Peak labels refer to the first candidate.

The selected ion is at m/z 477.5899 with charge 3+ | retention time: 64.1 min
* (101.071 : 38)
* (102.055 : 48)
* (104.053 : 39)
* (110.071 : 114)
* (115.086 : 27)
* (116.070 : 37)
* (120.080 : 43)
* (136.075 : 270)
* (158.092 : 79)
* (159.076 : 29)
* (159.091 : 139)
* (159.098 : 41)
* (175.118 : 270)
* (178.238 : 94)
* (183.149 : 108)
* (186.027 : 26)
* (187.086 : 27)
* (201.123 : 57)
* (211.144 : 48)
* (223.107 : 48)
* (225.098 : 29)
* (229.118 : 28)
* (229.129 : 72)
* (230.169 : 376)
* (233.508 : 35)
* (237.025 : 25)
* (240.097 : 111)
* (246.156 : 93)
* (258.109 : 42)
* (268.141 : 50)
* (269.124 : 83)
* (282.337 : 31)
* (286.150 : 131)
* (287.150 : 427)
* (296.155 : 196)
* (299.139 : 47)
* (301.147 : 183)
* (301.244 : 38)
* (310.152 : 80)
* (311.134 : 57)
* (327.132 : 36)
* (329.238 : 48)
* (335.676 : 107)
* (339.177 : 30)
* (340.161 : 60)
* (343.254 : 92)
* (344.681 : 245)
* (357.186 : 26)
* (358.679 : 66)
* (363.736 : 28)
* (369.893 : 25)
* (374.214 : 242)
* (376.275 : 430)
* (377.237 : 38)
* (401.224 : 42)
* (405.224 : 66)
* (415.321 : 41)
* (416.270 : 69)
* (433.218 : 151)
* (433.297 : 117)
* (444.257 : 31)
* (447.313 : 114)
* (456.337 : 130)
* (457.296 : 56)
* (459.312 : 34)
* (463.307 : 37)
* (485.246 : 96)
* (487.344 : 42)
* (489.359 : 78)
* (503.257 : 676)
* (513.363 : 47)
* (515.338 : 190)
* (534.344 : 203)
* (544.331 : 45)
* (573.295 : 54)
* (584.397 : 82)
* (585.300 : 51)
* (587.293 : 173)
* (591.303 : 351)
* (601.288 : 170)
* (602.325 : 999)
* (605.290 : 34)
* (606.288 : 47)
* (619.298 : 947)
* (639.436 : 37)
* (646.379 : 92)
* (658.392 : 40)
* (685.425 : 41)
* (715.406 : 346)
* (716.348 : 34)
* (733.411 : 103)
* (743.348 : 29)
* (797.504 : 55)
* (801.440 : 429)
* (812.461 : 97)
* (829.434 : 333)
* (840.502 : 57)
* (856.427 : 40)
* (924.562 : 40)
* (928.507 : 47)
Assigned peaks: 175.118: y1; 246.156: y2; 374.214: y3; 503.257: y4; 602.325: y5; 715.406: y6; 812.461: y7; 286.150: b2; 433.218: b3; 619.298: b4; 310.152: b4++; 716.348: b5; 358.679: b5++; 829.434: b6; 928.507: b7; 158.092: y1-NH3; 229.129: y2-NH3; 357.186: y3-NH3; 485.246: y4-H2O; 585.300: y5-NH3; 268.141: b2-H2O; 269.124: b2-NH3; 601.288: b4-H2O; 301.147: b4-H2O++; 102.055: a1; 405.224: a3; 591.303: a4; 801.440: a6; 183.149: int(PL-CO); 201.123: int(VE-CO); 211.144: int(PL); 229.118: int(VE); 240.097: int(EQ-H2O); 258.109: int(EQ); 101.071: immonium Q; 120.080: immonium F; 159.091: immonium W
Proposed peptides:
* ERFWPLVEQAR, very high
Modifications: none
Formula: C66H99N19O17
Theoretical neutral mass: 1429.7466 Da
Precursor mass error: +0.9 ppm
Matched intensity: 56%
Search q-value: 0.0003
Source protein: Apolipoprotein E (NOP53, A0ABI7Y5R7)
Protein positions: 410-420
Observed mass: 1429.748 Da
Residues whose order the peaks leave open: E1-R2

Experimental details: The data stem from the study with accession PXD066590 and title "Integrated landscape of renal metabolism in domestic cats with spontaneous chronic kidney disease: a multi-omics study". The sample was sourced from Felis catus. Conditions of this sample: material: kidney medulla. The protease here was trypsin. Tandem mass spectra were obtained on Orbitrap Fusion Lumos.